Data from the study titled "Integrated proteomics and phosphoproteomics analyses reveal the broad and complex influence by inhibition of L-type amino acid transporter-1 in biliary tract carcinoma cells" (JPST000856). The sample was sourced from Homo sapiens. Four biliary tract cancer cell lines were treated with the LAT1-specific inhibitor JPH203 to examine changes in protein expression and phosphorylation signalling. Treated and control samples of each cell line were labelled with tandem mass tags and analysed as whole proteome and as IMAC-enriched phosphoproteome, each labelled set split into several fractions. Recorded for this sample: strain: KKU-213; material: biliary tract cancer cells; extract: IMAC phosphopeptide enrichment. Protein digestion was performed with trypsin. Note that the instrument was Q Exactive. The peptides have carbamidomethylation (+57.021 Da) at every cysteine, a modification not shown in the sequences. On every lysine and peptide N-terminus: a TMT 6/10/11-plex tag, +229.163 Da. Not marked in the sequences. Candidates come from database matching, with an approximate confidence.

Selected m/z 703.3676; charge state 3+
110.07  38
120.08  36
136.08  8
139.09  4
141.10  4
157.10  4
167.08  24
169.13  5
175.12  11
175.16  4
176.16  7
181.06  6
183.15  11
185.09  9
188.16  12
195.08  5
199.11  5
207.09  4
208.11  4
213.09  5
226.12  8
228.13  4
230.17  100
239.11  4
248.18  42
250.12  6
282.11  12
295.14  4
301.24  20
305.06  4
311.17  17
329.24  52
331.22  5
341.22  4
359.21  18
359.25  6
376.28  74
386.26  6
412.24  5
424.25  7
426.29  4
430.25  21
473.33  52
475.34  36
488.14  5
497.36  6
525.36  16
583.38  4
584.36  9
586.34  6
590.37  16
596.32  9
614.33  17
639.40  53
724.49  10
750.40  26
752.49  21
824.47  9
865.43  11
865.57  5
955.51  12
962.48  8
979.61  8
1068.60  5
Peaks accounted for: {"y1 +K": 376.28, "y2 +V": 475.34, "y3 +D": 590.37, "y4 +C": 750.40, "y5 +D": 865.43, "y6 +P": 962.48, "b1 +V": 329.24, "b2 +P": 426.29, "b3 +V": 525.36, "b4 +N": 639.40, "b5 +L": 752.49, "b6 +L": 865.57, "b7 +N": 979.61, "y1-17": 359.25, "a1": 301.24, "a3": 497.36, "a5": 724.49, "PVN internal": 311.17, "NLL internal": 341.22, "PVNL internal": 424.25, "PDCD internal": 488.14, "intact tag": 230.17}
Sequence: VPVNLLNS(+79.97)PDCDVK - confident, 99%
Theoretical neutral mass: 2107.0790 Da
Cleavages seen: 13 of 13
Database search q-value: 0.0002
Protein's organism: Homo sapiens
Neutral mass: 2107.081 Da